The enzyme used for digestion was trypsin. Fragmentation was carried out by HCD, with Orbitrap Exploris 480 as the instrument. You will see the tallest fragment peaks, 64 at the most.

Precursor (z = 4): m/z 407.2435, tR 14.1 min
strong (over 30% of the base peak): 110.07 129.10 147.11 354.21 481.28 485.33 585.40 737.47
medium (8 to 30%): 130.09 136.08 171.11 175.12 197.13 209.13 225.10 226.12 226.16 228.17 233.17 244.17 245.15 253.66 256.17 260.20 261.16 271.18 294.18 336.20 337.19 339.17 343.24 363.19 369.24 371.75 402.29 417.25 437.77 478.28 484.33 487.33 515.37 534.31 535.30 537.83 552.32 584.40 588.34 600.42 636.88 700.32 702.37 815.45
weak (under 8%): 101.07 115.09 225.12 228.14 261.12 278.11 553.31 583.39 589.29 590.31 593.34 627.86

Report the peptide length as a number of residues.
Residues: 14.

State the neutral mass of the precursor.
With 1.00728 as the proton mass, (m/z − 1.00728) × 4 = 1624.945 Da.

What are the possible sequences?
  KPQPTISHHLNILK	near certain

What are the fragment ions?
  147.11 y1 +K
  260.20 y2 +L
  487.33 y4 +NI
  244.17 y4^2
  737.47 y6 +HL
  369.24 y6^2
  437.77 y7^2 +H
  481.28 y8^2 +S
  537.83 y9^2 +I
  588.34 y10^2 +T
  636.88 y11^2 +P
  226.16 b2 +KP
  354.21 b3 +Q
  552.32 b5 +PT
  129.10 y1-H2O
  130.09 y1-NH3
  209.13 b2-NH3
  336.20 b3-H2O
  337.19 b3-NH3
  534.31 b5-H2O
  225.10 int SH
  226.12 int PQ
  228.14 int LN
  478.28 int HLNI
  101.07 immonium Q
  110.07 immonium H

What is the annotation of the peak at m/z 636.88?
The signal at m/z 636.88 is annotated y11^2: the last 11 residues (PTISHHLNILK), charge 2+.